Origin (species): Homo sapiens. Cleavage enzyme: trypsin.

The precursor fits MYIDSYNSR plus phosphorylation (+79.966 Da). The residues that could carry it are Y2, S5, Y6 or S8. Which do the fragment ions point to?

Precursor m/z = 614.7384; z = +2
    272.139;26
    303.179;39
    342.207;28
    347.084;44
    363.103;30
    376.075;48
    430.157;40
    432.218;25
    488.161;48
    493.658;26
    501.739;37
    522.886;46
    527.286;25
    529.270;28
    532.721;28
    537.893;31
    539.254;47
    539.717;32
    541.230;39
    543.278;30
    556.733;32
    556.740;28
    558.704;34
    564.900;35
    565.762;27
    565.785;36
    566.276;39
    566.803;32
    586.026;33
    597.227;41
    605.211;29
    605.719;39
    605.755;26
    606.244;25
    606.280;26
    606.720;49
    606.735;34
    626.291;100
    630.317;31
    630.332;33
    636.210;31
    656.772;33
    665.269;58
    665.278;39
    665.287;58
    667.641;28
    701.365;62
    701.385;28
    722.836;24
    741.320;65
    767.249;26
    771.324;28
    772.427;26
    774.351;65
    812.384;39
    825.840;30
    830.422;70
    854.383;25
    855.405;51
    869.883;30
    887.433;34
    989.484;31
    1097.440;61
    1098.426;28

The peptide is MY(+79.97)IDSYNSR; the site is Y2. Y2 accounts for b3 at 488.161, y5 at 626.291 and y6 at 741.320, which S5 cannot do. The modification must be on Y2, not on Y6, to fit b3 at 488.161, y5 at 626.291 and y6 at 741.320. Placement on Y2 fits b3 at 488.161, y5 at 626.291 and y6 at 741.320; placement on S8 does not.

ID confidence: 99%
Peaks accounted for: {"y5": 626.291, "y6": 741.320, "y8": 1097.440, "b3": 488.161, "y4": 539.254, "a2": 347.084, "y7": 854.383}